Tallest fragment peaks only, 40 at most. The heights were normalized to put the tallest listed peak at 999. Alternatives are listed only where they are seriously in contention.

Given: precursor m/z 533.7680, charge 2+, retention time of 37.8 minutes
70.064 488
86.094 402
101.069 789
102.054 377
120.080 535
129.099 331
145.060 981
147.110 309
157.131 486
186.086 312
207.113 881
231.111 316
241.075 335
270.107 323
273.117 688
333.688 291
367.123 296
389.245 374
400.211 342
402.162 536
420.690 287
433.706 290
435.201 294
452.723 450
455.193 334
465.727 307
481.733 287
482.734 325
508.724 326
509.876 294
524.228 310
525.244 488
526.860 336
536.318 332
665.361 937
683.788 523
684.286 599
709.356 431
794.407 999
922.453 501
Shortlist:
1) SGQEEFTIR, good
Elemental formula: C45H71N13O17
Theoretical neutral mass: 1065.5091 Da
Mass error: +11.6 ppm
Explained intensity: 45%
Backbone bonds with an ion: 5 of 8
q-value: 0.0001
Species: Haloferax mediterranei
Neutral mass: 1065.521 Da
Residues whose order the peaks leave open: S1-G2, T7-R9
Peaks accounted for:
L/I immonium	86.09
E immonium	102.05
F immonium	120.08
b(2)	145.06
GQ internal	186.09
b(3)	273.12
y(3)	389.25
b(4)	402.16
y(7)-18^2	452.72
y(8)-17^2	481.73
parent-17^2	525.24
y(4)	536.32
y(5)	665.36
y(6)	794.41
y(7)	922.45

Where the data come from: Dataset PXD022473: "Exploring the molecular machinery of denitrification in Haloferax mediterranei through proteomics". Sample: Haloferax mediterranei ATCC 33500. The sample: strain: R-4 (ATCC 33500); material: membrane fraction (detergent micelles); genotype: wild type; treatment: anaerobic with 50 mM nitrate (denitrifying); time: 6 days anaerobic incubation; medium: 20% salt water with 0.5% yeast extract; extract: Triton X-100 solubilised membrane proteins; method: reversed-phase peptide LC, positive ESI QTOF, Auto MS/MS. Enzyme: trypsin. Fragmentation mode: CID.